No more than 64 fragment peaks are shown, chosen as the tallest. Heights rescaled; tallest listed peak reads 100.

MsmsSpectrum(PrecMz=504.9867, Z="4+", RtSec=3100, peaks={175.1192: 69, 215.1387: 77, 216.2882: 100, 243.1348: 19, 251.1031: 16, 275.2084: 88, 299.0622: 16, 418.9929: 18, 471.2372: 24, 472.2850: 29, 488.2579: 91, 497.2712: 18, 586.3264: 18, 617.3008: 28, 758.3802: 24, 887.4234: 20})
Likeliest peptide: LEQEAHSVLDDYENQAR
Match confidence: fairly high, 90%
Alternative assignments: none
Modifications: none
Mass error: -0.4 ppm
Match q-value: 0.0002
From protein: Universal stress protein (IGS65_009305, A0AAX1K329)
Location: 60-76
Organism: Streptococcus mutans
Identified fragments: 175.1192 y1 | 215.1387 a2 | 243.1348 b2 | 471.2372 y4-17 | 488.2579 y4 | 617.3008 y5

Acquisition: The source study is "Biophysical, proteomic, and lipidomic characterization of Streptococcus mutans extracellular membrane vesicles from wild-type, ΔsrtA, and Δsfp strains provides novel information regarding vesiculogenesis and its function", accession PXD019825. Biological source: Streptococcus mutans serotype C. Digestion: trypsin. The data come from Q Exactive HF.